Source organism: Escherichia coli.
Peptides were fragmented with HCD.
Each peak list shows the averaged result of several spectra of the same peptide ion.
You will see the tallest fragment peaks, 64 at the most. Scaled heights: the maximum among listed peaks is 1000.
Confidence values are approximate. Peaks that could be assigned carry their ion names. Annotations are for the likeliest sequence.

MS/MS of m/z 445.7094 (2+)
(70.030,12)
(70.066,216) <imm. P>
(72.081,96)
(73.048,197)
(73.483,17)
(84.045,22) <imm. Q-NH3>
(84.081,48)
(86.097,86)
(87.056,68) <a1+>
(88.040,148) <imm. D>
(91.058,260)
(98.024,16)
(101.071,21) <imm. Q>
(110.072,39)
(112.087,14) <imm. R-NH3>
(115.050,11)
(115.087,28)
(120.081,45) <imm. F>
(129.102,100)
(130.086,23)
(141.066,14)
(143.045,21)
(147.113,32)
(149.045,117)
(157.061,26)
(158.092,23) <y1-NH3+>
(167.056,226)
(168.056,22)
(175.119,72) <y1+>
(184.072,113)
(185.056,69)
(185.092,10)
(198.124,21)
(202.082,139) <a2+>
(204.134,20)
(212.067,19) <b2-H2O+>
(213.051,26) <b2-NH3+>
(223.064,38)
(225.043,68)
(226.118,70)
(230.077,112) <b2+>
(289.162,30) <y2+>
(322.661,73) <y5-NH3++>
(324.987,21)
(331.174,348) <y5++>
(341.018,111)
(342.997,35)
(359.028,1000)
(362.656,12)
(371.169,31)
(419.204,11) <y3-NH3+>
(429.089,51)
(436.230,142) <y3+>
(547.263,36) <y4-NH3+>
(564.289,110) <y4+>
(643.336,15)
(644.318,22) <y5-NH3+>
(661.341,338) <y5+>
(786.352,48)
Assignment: NDPQFNR (prob. 99%)
Molecular formula: C37H55N13O13
Bonds covered: 5 of 6
Protein's organism: Escherichia coli